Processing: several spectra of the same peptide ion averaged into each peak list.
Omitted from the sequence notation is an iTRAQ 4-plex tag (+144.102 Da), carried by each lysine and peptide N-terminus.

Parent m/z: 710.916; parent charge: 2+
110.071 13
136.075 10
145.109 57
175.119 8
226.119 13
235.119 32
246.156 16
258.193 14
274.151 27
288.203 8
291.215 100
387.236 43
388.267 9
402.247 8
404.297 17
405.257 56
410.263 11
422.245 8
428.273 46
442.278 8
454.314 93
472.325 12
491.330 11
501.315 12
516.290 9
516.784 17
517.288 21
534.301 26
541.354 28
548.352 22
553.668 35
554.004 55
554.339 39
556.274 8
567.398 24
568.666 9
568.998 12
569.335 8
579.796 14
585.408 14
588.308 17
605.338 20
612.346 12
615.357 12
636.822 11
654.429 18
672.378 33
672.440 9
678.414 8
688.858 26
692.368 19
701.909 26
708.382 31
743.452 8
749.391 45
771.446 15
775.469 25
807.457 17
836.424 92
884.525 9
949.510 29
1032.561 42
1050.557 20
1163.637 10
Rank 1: ILTLSGSAENK [secure]
Mods: only the fixed ones
Calculated mass: 1419.8177 Da
Explained intensity: 47%
Bond coverage: 10 of 10
Identified fragments: tag ion = 145.11, b(1) = 258.19, y(1) = 291.22, y(2) = 405.26, b(3)-H2O = 454.31, b(3) = 472.33, y(3)-H2O = 516.29, y(3) = 534.30, b(4)-H2O = 567.40, b(4) = 585.41, y(4)-NH3 = 588.31, y(4) = 605.34, b(5)-H2O = 654.43, b(5) = 672.44, y(5) = 692.37, parent-H2O++ = 701.91, y(6) = 749.39, y(7) = 836.42, y(8) = 949.51, y(9) = 1050.56, y(10) = 1163.64

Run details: The sample was obtained from Plasmodium falciparum. The fragmentation method was HCD.